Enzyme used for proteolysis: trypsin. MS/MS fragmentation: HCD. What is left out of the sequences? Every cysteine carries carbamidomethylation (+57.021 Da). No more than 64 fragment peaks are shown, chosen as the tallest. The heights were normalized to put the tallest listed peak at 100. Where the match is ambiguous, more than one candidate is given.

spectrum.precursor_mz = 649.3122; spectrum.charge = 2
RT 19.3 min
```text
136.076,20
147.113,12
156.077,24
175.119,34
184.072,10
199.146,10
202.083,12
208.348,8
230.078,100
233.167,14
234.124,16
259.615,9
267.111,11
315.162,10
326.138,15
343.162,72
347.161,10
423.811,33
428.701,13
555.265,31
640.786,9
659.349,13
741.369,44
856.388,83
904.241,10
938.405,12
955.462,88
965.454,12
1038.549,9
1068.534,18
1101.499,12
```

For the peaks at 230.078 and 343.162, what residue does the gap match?
A gap of 113.084 fits leucine or isoleucine (L/I), residue mass 113.084.

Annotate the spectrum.
175.119: y1 +R; 555.265: y5; 741.369: y7 +SV; 856.388: y8 +D; 428.701: y8²⁺; 955.462: y9 +V; 230.078: b2 +ND; 343.162: b3 +I; 326.138: b3-NH3; 202.083: a2

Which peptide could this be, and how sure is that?
NDIVDSVHAGDR
Chance of being right: 99%

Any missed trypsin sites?
None.

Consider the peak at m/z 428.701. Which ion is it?
Ion: y8²⁺. m/z: 428.701. Corresponds to the last 8 residues (DSVHAGDR), charge 2+.